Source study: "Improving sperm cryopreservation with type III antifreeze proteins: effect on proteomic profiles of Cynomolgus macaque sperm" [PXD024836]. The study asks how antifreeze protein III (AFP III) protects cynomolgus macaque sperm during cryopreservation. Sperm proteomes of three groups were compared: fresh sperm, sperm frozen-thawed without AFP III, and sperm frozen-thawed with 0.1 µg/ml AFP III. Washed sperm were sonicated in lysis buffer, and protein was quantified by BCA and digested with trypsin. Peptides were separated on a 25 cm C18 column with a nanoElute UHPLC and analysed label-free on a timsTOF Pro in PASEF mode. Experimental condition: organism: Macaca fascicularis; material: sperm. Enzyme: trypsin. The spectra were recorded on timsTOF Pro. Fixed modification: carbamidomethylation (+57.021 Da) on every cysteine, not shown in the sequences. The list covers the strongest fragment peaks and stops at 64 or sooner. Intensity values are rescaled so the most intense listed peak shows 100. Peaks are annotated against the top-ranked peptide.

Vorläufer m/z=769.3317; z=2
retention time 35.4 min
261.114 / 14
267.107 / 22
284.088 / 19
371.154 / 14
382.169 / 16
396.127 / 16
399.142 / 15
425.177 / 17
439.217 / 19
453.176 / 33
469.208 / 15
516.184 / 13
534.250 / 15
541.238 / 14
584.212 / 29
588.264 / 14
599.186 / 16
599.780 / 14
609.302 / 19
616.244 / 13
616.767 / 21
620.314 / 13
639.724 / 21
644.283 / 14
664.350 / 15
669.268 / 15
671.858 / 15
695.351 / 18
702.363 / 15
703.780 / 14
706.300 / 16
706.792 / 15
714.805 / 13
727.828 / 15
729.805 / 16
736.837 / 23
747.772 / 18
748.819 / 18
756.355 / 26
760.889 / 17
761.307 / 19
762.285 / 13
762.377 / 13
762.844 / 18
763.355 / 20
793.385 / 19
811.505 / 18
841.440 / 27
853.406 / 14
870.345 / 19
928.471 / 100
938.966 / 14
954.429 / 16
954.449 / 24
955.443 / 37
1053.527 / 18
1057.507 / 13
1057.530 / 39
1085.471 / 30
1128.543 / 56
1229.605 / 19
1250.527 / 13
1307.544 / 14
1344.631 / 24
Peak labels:
* 439.217 = y3 +YEK
* 954.449 = y8
* 453.176 = b4
* 584.212 = b5 +M
* 870.345 = b8 +AQS
* 644.283 = y11-H2O^2
Shortlist: {"TMGYMAQSTQYEK": 0.40}
Observed mass: 1536.649 Da